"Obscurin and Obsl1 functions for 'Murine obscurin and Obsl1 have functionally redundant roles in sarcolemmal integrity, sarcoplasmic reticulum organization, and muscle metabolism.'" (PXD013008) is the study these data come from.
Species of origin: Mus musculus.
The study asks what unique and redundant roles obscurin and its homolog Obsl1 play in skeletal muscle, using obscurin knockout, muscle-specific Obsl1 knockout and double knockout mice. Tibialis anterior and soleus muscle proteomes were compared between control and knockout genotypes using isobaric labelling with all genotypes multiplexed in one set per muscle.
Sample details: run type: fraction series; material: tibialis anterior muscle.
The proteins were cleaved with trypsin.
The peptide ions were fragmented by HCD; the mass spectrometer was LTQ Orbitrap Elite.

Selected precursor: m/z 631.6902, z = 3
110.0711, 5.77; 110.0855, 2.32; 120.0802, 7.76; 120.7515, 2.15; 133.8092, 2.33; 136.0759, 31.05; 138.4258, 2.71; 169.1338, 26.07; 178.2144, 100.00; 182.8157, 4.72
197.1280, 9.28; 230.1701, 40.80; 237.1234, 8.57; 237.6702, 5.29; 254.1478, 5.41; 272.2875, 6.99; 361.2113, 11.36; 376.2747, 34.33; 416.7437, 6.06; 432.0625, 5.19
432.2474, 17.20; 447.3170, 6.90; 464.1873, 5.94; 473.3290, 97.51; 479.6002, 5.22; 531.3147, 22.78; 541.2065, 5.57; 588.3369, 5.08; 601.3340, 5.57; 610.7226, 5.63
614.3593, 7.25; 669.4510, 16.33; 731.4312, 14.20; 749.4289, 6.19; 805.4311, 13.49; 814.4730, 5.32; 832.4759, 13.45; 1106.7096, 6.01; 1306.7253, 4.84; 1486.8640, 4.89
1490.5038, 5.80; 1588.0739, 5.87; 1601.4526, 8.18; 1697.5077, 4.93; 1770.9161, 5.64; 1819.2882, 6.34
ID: (tmt)-MAVTVTYGGDPVPK(tmt)
Certainty: 0.99
PTMs: a TMT 6/10/11-plex tag on the N-terminus and a TMT 6/10/11-plex tag on K14
Elemental formula: C80[13C]8H143N17[15N]2O24S
Intensity explained: 56%
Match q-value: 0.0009
From protein: Filamin-C (Flnc, Q8VHX6)
Taxon: Mus musculus
Peptide ends: one end was not made by the enzyme
Order not fixed by the main ion series: T4-V5, Y7-D10, P11-V12
Explained peaks: 136.0759 immonium Y | 169.1338 int. PV-CO | 197.1280 int. PV | 230.1701 whole tag | 361.2113 b1 | 376.2747 y1 | 432.2474 b2 | 473.3290 y2 | 531.3147 b3 | 614.3593 b4-H2O | 669.4510 y4 | 731.4312 b5 | 814.4730 b6-H2O | 832.4759 b6